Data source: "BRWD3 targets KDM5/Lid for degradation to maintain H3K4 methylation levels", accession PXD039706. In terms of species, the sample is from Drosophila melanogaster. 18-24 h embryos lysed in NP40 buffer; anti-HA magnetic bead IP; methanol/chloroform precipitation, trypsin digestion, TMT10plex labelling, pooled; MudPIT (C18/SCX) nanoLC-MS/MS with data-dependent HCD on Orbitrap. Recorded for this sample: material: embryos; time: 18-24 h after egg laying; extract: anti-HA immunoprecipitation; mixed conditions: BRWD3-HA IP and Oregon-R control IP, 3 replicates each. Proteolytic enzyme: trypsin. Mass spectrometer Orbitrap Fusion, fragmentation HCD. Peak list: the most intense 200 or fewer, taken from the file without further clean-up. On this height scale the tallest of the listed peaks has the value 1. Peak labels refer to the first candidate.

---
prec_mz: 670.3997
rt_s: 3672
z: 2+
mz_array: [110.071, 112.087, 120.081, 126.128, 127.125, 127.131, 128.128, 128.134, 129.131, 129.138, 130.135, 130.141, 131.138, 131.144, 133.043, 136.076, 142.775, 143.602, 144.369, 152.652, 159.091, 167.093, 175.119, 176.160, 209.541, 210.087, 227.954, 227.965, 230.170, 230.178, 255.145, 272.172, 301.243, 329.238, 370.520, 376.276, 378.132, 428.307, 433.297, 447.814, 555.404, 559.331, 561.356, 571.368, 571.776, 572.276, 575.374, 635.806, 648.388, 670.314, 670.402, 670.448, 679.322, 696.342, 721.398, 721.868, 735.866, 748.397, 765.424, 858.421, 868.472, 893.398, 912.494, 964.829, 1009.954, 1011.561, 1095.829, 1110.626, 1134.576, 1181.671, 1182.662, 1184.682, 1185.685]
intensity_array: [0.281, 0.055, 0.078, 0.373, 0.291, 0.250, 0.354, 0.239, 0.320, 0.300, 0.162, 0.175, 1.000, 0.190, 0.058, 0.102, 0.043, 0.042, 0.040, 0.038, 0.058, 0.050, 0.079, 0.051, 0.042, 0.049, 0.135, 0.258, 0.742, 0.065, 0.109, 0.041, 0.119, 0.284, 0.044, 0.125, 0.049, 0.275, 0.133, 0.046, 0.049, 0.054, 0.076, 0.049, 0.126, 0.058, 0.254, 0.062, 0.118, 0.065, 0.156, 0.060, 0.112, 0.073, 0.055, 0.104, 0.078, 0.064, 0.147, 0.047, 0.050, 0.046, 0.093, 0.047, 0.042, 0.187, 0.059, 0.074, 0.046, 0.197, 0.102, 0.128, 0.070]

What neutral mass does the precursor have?
Neutral mass: 1338.785 Da; formula: (m/z − 1.00728) × 2.

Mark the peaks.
[(175.119, "y1 +R"), (272.172, "y2 +P"), (765.424, "y7"), (912.494, "y8 +F"), (1011.561, "y9 +V"), (329.238, "b1 +(+229.16)-V"), (428.307, "b2 +V"), (575.374, "b3 +F"), (255.145, "y2-17"), (748.397, "y7-17"), (301.243, "a1"), (670.402, "precursor^2"), (112.087, "immonium R-17"), (120.081, "immonium F"), (230.170, "cleaved tag"), (126.128, "reporter ion"), (127.125, "reporter ion"), (127.131, "reporter ion"), (128.128, "reporter ion"), (128.134, "reporter ion"), (129.131, "reporter ion"), (129.138, "reporter ion"), (130.135, "reporter ion"), (130.141, "reporter ion"), (131.138, "reporter ion"), (131.144, "reporter ion")]

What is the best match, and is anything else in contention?
(+229.16)-VVFPPTPTPR (prob. 99%)